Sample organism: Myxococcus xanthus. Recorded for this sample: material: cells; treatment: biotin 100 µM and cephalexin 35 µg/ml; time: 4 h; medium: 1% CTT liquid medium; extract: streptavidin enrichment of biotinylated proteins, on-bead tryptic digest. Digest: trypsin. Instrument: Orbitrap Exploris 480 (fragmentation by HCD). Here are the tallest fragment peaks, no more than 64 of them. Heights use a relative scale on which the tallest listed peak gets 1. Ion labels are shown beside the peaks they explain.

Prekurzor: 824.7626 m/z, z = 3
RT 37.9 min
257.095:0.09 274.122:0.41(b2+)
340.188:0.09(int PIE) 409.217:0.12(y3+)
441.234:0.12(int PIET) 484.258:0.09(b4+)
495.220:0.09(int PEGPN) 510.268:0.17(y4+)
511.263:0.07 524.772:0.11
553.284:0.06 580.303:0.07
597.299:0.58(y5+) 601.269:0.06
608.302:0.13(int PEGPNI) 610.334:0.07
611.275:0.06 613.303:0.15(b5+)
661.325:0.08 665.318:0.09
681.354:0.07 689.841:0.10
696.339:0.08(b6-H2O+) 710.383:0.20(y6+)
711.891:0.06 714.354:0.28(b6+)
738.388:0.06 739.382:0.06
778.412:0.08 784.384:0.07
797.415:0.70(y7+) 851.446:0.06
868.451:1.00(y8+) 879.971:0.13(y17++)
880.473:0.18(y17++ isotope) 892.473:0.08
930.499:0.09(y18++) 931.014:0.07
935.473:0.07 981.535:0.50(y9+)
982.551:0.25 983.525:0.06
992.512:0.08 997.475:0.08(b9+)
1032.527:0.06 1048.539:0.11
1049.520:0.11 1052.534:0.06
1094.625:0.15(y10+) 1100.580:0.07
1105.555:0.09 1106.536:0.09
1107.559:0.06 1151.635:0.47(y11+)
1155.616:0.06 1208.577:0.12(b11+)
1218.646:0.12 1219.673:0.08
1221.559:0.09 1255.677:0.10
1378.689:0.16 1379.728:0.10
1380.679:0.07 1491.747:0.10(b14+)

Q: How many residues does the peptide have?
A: 23 amino acid residues.

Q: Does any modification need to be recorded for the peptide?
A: Yes, it carries carbamidomethylation on C2.

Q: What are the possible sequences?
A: IC[+57.0215]PIETPEGPNIGLIASLSTYAR - 0.99

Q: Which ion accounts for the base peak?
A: m/z 868.451 is y8+: the last 8 residues (ASLSTYAR), charge 1+.

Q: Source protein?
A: DNA-directed RNA polymerase subunit beta (rpoB, Q1D7U3), residues 580 to 602.

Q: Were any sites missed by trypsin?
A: There are none.